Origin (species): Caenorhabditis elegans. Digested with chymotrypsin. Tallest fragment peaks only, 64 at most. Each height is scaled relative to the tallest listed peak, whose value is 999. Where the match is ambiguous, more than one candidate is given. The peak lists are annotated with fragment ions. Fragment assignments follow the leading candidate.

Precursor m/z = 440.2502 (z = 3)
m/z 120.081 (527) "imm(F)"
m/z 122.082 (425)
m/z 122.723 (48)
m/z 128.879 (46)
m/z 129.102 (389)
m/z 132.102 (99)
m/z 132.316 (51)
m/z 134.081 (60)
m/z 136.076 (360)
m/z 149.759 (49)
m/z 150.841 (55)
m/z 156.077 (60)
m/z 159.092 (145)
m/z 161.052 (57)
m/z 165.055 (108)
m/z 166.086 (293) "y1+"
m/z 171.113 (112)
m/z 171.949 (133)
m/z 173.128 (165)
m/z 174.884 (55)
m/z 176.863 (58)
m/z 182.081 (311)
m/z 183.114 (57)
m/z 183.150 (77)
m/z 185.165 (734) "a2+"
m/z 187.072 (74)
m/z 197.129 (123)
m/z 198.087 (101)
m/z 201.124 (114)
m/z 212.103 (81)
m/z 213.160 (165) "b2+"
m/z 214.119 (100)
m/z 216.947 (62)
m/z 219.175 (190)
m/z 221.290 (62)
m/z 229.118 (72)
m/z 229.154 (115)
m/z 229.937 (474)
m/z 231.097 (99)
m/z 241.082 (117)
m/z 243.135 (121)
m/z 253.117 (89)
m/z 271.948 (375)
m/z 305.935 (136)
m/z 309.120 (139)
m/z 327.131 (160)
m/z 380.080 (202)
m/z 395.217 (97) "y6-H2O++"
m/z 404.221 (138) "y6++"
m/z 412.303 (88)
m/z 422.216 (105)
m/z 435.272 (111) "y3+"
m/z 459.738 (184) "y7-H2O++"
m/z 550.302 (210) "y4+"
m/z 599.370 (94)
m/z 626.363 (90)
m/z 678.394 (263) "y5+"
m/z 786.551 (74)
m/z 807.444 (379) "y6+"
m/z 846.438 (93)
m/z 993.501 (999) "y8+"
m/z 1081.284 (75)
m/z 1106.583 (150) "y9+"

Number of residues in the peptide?
11 residues in total.

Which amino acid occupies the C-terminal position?
Phenylalanine, symbol F.

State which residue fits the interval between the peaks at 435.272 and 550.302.
gap=115.030; residue=aspartate (D); residue mass=115.027

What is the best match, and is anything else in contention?
1) IVIGEEKDRIF (confident)

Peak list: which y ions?
y1, y3, y4, y5, y6, y8 and y9.

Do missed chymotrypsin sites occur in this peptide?
No.

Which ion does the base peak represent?
You are looking at y8+ at m/z 993.501, which corresponds to the last 8 residues (GEEKDRIF), charge 1+.

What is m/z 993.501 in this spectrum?
The signal at m/z 993.501 is annotated y8+: the last 8 residues (GEEKDRIF), charge 1+.